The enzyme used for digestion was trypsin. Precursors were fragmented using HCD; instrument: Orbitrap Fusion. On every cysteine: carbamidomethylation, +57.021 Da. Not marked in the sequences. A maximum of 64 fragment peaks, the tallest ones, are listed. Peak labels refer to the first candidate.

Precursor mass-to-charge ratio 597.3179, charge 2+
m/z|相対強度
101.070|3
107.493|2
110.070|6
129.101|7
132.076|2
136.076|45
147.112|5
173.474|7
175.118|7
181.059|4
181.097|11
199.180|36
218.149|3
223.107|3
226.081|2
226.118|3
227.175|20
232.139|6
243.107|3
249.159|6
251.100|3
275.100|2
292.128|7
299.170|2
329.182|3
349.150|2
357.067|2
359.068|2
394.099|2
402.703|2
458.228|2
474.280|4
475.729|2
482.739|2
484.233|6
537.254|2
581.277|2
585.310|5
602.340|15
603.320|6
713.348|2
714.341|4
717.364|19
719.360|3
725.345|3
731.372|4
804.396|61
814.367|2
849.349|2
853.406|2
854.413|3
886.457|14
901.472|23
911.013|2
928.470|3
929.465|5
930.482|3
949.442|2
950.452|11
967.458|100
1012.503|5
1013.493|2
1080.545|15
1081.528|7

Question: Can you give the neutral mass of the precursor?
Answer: Computed: 1192.621 Da. Method: (m/z − 1.00728) × 2.

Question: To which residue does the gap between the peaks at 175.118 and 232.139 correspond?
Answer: The difference is 57.021, which corresponds to glycine (G), residue mass 57.021.

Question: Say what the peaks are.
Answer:
- y(1) +R, 175.118
- y(2) +G, 232.139
- y(3) +K(+114.04), 474.280
- y(4) +Q, 602.340
- y(5) +D, 717.364
- y(6) +S, 804.396
- y(6)(2+), 402.703
- y(7) +Y, 967.458
- y(7)(2+), 484.233
- y(8) +L, 1080.545
- b(2) +IL, 227.175
- y(4)-17, 585.310
- y(7)-18, 949.442
- a(2), 199.180
- imm Q, 101.070
- imm Y, 136.076

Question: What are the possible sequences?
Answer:
#1 ILYSDQK(+114.04)GR 0.99